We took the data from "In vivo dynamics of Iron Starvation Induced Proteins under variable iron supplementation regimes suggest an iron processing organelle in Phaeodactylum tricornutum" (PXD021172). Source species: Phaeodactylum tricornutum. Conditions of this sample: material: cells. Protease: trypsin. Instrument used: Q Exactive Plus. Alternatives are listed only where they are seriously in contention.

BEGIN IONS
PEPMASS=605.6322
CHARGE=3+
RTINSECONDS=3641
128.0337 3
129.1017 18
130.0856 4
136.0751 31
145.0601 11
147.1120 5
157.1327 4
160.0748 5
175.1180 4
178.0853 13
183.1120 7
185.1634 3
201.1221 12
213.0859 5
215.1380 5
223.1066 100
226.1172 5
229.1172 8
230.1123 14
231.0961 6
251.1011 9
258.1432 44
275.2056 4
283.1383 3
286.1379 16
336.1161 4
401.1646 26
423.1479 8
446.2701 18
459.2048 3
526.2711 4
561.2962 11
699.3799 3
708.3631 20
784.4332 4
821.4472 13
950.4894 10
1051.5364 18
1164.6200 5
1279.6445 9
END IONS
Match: SYD(+57.02)LDITEIFDGNKK
How sure: 0.60
Alternatives: (+57.02)-SYDLDITEIFDGNKK, 0.25
Matched peaks (top candidate):
129.10  y1-H2O
130.09  y1-NH3
136.08  immonium Y
147.11  y1
201.12  int. LD-CO
213.09  int. TE-H2O
215.14  int. IT
223.11  a2
229.12  int. LD
231.10  int. TE
251.10  b2
258.14  int. D(+57.02)L-CO
275.21  y2
286.14  int. D(+57.02)L
336.12  int. YD(+57.02)
401.16  int. D(+57.02)LD
423.15  b3
446.27  y4
459.20  int. DITE
526.27  y9++
561.30  y5
708.36  y6
821.45  y7
950.49  y8
1051.54  y9
1164.62  y10
1279.64  y11